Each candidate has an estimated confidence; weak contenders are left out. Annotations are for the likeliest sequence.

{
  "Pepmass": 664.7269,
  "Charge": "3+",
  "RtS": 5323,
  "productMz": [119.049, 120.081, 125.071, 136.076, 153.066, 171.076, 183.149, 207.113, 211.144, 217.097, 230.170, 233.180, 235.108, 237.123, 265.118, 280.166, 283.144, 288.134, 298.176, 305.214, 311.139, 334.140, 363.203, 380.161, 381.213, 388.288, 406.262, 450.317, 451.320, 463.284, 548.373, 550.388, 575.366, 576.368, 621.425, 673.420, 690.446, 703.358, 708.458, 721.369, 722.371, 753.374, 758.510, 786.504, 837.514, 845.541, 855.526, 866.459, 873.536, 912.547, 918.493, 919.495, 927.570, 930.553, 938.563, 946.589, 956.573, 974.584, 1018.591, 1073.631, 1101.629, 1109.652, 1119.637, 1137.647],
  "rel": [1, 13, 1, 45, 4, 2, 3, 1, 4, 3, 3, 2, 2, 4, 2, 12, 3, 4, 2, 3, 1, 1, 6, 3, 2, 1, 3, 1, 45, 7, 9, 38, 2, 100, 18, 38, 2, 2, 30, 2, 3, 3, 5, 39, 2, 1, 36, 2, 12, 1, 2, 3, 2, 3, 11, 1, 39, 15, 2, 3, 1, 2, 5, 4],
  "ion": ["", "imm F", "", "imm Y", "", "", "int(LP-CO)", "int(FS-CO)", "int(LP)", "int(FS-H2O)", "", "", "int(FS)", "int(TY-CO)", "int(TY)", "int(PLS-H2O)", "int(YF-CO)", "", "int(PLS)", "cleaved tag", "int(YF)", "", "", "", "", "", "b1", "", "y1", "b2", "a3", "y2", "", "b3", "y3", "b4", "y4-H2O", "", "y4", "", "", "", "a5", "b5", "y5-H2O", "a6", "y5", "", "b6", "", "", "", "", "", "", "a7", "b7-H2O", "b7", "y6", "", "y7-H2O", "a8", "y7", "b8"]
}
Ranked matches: {"[+304.2071]-TGLPLSTYFSAVK[+304.2071]": "fair, 80%", "[+304.2071]-TGLPISTYFSAVK[+304.2071]": "speculative, 15%"}

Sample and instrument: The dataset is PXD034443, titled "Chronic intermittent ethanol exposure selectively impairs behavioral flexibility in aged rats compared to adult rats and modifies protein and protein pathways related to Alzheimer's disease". Derived from Rattus norvegicus. Experimental condition: material: hippocampus; time: young adult (8 weeks old at start); tmt mix: ethanol gavage and water gavage rats; fraction: 22. Proteins were digested with trypsin. The measurements were made on Q Exactive HF.